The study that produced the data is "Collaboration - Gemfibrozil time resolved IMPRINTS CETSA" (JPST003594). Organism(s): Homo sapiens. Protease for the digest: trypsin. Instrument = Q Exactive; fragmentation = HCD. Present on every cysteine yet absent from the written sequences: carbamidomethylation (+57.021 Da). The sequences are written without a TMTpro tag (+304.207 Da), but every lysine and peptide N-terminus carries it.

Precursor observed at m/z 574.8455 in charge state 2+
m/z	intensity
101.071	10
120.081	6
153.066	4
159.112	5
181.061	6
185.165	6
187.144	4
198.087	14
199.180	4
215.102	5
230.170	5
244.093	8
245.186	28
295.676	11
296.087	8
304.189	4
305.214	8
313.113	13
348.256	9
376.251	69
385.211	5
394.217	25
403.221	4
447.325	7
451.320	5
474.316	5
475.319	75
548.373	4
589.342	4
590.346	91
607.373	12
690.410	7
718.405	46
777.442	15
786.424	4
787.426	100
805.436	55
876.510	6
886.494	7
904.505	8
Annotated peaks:
245.186: y_2+ +LL
376.251: b_1+ +A
475.319: b_2+ +V
590.346: b_3+ +D
718.405: b_4+ +Q
805.436: b_5+ +S
904.505: b_6+ +V
787.426: b_5-H2O+
886.494: b_6-H2O+
348.256: a_1+
447.325: a_2+
690.410: a_4+
777.442: a_5+
876.510: a_6+
215.102: int VD
244.093: int DQ
101.071: imm Q
305.214: tag ion
Leading candidate: AVDQSVLL (confident, 99%)
Modified residues: only the fixed ones
Chemical formula: C45[13C]7H90N10[15N]2O16
Cleavages seen: 6 of 7
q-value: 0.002
Neutral mass: 1147.676 Da
Specificity: one end was not made by the enzyme
Stretches of unproven order: none